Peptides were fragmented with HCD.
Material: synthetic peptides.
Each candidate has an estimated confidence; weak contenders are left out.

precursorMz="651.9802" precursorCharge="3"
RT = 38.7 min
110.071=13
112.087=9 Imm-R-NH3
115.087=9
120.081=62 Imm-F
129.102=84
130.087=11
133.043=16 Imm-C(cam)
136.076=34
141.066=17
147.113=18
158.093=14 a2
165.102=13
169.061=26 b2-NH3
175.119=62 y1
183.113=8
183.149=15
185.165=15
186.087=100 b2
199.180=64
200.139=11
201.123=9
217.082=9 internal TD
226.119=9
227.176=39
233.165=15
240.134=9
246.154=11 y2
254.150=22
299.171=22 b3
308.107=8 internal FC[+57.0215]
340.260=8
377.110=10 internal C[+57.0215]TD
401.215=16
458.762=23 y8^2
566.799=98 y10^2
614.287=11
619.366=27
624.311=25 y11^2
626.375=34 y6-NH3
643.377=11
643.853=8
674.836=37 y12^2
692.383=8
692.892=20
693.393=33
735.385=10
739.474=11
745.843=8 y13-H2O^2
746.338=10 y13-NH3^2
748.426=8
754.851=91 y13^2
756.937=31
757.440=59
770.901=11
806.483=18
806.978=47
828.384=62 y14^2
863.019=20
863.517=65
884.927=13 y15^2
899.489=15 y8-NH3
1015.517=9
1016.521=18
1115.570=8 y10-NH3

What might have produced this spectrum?
ANLFC[+57.0215]TDSEC[+57.0215]LGALRAR, almost certain

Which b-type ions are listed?
b2 and b3.